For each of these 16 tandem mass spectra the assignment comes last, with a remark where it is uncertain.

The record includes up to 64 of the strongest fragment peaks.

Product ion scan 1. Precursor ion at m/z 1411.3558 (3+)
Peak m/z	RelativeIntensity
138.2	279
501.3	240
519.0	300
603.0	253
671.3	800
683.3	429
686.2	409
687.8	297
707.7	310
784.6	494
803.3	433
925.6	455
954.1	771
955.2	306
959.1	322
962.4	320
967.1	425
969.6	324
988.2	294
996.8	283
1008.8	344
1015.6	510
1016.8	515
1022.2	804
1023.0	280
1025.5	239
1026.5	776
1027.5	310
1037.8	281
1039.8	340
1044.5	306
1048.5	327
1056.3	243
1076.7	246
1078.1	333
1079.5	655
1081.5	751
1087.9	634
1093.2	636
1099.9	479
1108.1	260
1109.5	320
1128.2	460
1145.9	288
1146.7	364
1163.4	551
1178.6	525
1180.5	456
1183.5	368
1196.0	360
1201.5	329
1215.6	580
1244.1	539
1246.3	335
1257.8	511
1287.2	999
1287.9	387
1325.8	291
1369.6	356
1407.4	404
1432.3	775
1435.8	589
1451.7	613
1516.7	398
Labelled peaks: no ion series assigned
Best match: no confident match

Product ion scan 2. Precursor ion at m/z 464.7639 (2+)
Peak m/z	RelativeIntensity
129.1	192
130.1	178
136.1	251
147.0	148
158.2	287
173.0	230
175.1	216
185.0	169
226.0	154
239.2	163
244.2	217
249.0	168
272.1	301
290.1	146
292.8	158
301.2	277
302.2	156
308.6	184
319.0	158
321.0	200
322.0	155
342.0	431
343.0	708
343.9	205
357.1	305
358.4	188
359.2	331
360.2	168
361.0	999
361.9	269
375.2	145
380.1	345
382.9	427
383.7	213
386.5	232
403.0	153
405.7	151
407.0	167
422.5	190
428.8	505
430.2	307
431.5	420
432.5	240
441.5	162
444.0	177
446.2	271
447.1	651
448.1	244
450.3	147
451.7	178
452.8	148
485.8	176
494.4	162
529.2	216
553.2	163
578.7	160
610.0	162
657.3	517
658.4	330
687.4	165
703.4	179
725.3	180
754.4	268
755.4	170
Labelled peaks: no ion series assigned
Best match: unassigned

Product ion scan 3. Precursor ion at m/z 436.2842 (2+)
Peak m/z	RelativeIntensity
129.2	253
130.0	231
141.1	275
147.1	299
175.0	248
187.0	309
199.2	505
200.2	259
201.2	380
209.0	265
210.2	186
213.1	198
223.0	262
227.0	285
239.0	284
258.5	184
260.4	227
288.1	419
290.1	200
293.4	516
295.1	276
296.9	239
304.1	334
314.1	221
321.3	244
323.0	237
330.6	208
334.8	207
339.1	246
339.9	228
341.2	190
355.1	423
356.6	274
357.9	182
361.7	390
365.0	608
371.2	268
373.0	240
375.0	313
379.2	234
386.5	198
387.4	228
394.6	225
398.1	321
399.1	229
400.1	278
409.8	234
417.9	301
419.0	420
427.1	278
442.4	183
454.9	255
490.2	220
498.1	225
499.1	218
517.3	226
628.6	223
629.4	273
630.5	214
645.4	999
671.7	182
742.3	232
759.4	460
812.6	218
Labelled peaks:
* 147.1 = y1
* 517.3 = y5
* 355.1 = b3
* 427.1 = precursor-18(2+)
Best match: (+42.01)-AKIVGTIK 0.90; alternatively AK(+42.01)IVGTIK 0.05
Localization is not certain.
Calculated mass: 870.5539 Da | Explained intensity: 7% | Stretches of unproven order: A1-I3, V4-I7

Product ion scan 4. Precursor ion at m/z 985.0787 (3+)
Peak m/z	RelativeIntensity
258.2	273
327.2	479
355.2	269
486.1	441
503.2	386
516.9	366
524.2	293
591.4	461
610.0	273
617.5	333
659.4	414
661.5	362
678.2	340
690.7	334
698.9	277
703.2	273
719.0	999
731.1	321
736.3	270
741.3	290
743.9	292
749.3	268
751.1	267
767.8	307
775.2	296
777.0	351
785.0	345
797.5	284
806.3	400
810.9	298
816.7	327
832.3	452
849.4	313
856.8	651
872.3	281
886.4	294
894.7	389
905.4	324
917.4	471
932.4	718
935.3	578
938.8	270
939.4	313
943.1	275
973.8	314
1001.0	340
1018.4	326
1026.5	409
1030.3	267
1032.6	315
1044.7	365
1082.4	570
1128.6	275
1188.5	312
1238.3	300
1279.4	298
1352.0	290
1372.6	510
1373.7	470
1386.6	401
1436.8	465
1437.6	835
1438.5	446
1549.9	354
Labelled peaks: no ion series assigned
Best match: unidentified

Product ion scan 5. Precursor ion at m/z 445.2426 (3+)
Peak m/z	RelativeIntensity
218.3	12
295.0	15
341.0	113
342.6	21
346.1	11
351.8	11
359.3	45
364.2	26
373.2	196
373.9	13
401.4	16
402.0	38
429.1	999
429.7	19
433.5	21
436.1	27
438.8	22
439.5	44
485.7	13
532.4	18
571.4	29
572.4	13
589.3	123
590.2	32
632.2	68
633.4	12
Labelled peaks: no ion series assigned
Best match: no peptide assigned

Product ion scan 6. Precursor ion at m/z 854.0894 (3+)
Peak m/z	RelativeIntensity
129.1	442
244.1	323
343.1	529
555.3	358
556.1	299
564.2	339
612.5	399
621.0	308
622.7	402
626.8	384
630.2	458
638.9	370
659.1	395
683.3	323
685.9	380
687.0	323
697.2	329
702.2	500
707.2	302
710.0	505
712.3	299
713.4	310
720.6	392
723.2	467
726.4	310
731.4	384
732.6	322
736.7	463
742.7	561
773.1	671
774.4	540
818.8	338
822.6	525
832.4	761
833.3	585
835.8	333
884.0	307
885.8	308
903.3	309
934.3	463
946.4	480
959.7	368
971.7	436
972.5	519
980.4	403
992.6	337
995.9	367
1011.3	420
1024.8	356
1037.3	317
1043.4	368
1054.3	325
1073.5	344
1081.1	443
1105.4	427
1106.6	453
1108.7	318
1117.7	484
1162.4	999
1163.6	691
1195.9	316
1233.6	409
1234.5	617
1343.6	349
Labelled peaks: no ion series assigned
Best match: unknown

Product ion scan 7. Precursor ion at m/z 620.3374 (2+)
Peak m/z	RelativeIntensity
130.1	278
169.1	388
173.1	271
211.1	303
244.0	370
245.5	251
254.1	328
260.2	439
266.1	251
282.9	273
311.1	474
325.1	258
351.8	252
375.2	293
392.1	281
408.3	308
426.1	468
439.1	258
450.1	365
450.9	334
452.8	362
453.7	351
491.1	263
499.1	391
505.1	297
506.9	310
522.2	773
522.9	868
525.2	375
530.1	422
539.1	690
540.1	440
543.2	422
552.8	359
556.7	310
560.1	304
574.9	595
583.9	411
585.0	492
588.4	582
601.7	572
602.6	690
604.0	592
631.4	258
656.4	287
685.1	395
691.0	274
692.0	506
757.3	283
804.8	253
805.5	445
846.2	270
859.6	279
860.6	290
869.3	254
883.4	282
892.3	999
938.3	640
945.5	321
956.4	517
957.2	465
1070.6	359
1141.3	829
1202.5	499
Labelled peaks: no ion series assigned
Best match: unidentified

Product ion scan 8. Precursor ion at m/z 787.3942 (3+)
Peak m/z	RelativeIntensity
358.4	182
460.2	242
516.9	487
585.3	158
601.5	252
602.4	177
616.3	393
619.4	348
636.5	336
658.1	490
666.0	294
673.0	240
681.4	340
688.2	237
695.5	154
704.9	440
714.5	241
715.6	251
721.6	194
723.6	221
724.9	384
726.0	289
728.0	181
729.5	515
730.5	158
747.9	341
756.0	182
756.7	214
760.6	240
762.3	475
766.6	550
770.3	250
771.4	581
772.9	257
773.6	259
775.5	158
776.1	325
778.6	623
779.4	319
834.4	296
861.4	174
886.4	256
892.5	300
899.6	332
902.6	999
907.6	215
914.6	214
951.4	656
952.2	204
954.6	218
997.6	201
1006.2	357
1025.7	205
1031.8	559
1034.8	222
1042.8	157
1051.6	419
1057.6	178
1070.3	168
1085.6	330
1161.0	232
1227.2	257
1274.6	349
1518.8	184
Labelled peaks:
* 460.2 = y4
* 773.6 = y7
* 902.6 = y8
* 1031.8 = y9
* 1274.6 = y11
* 695.5 = y12(2+)
* 1518.8 = y13
* 616.3 = b5
* 729.5 = b6
* 951.4 = b16(2+)
* 907.6 = y16-18(2+)
* 954.6 = b8-17
* 892.5 = b15-18(2+)
* 730.5 = b6 isotope
Best match: QM(+15.99)RPSILEDNEEEDVVTVLK 0.99
Calculated mass: 2359.1577 Da | Explained intensity: 26% | Stretches of unproven order: Q1-S5, N10-E11, D14-V16, T17-K20

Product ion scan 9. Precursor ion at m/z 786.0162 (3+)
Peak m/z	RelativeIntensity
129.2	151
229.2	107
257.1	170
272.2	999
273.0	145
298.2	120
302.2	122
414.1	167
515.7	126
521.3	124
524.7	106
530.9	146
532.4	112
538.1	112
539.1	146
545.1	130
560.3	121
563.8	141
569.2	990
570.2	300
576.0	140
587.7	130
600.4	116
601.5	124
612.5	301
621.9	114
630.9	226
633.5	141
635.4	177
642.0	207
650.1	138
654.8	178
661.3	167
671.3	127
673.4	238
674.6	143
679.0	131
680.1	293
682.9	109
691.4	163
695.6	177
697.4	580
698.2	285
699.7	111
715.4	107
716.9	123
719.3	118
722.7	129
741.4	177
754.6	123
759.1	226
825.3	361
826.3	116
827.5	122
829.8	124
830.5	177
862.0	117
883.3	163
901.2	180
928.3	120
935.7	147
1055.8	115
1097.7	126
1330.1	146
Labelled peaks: no ion series assigned
Best match: unknown

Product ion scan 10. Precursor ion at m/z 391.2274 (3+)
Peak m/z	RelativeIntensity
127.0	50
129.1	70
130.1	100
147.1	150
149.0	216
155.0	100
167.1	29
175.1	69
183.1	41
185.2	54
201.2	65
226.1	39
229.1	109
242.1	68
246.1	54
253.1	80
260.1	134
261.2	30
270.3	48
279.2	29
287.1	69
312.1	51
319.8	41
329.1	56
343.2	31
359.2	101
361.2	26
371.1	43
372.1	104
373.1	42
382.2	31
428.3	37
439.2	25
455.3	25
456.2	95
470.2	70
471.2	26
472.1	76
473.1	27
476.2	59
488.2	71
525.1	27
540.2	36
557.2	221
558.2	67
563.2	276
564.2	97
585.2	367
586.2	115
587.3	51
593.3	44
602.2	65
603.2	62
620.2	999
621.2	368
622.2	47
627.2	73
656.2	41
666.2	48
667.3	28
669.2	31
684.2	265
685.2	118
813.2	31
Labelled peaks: no ion series assigned
Best match: unidentified

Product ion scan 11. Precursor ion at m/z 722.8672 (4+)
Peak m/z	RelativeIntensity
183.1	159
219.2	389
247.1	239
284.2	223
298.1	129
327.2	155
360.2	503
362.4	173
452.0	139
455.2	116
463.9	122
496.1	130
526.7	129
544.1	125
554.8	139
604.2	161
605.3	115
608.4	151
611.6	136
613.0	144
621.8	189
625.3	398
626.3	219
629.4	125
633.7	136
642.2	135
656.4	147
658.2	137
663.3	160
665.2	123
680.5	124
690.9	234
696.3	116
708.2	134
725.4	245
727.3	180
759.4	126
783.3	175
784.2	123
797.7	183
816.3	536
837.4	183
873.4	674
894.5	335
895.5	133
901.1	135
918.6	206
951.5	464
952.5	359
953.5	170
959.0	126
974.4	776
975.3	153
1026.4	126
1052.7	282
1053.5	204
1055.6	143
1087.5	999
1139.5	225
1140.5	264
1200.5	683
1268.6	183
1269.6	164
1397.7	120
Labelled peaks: no ion series assigned
Best match: none found

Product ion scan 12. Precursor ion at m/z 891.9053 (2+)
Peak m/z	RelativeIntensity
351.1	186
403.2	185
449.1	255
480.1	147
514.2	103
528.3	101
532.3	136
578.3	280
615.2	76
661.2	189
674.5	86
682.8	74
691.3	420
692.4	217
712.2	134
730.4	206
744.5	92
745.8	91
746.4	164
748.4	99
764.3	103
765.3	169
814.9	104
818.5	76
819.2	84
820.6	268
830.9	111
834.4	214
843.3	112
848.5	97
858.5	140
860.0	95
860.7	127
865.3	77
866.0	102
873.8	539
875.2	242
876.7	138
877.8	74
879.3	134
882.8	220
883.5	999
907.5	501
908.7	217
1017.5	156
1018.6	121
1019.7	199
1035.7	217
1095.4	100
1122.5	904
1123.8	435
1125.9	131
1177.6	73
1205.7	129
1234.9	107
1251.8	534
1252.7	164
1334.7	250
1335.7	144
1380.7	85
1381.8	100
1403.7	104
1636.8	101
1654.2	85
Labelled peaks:
* 449.1 = y4
* 578.3 = y5
* 691.3 = y6
* 820.6 = y7
* 907.5 = y8
* 1035.7 = y9
* 1122.5 = y10
* 1251.8 = y11
* 1380.7 = y12
* 403.2 = b3
* 532.3 = b4
* 661.2 = b5
* 748.4 = b6
* 1205.7 = b10
* 1334.7 = b11
* 1636.8 = b14
* 1017.5 = y9-18
* 514.2 = b4-18
* 730.4 = b6-18
* 858.5 = b7-18
* 1403.7 = b12-18
* 1177.6 = a10
* 882.8 = precursor-18(2+)
* 692.4 = y6 isotope
* 908.7 = y8 isotope
* 1018.6 = y9-18 isotope
* 1252.7 = y11 isotope
* 1335.7 = b11 isotope
Best match: (-17.03)-QKYEESQSELESSQK 0.99
Calculated mass: 1781.7956 Da | Explained intensity: 52% | Stretches of unproven order: Q1-Y3, S12-Q14

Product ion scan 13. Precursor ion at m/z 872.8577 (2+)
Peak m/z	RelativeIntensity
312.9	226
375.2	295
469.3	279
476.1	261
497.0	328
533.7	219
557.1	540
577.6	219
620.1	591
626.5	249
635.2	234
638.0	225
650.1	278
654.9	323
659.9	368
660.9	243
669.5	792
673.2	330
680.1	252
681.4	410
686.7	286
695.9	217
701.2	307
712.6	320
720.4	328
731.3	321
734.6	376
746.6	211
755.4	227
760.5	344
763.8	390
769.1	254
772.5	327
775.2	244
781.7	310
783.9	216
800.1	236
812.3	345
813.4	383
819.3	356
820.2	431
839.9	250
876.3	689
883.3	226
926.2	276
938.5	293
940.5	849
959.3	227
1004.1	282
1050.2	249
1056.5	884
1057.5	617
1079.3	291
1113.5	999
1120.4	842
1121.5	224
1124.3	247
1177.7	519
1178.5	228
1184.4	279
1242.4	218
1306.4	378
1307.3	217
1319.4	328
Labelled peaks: no ion series assigned
Best match: unassigned

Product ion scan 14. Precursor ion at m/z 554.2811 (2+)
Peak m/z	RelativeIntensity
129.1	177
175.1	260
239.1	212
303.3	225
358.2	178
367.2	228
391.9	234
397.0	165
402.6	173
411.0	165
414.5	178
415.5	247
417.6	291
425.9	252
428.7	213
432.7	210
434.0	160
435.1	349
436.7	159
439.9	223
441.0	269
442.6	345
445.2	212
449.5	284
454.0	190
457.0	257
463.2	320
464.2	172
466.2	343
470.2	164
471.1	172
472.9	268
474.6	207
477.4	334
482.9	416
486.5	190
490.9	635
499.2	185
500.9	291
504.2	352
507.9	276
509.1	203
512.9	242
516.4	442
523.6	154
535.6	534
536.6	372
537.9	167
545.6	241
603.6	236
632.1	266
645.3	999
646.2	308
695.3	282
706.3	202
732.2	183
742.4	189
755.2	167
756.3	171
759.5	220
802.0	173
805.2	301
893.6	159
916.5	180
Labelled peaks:
* 175.1 = y1
* 303.3 = y2
* 516.4 = y4
* 645.3 = y5
* 391.9 = y6(2+)
* 442.6 = y7(2+)
* 463.2 = b4
* 706.3 = b6
* 805.2 = b7
* 445.2 = b4-18
* 646.2 = y5 isotope
Best match: (-17.03)-QLTHENVQR 0.99
Calculated mass: 1106.5469 Da | Explained intensity: 23% | Stretches of unproven order: Q1-L2

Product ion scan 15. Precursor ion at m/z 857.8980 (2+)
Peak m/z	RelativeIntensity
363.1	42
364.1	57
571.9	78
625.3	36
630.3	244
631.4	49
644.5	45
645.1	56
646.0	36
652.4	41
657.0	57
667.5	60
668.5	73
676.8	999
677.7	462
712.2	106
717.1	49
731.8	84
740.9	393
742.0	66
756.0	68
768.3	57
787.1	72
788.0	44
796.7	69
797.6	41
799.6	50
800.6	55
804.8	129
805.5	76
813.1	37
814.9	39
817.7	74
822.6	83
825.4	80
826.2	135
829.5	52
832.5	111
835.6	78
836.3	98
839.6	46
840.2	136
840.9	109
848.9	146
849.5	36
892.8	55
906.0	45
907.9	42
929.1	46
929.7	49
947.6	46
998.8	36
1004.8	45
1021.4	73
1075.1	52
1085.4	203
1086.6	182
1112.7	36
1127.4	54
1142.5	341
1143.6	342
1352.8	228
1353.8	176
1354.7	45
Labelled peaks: no ion series assigned
Best match: no peptide assigned

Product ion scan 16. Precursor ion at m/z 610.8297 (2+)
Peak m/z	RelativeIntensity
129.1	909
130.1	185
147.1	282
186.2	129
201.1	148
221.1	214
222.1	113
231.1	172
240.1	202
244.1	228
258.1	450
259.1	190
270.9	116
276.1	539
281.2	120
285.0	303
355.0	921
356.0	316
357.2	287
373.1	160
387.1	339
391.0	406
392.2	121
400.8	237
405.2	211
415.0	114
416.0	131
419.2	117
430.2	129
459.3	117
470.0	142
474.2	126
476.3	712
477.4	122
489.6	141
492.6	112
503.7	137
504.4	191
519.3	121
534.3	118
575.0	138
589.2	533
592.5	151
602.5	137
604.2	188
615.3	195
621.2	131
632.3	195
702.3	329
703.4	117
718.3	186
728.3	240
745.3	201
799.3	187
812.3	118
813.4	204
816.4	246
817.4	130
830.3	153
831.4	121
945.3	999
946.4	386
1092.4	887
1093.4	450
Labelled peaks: no ion series assigned
Best match: no reliable match

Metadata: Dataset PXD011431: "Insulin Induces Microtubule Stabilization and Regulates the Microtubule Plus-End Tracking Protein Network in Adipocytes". The study's record names Rattus norvegicus and Mus musculus. MS2 resolution: low (0.5 m/z tolerance).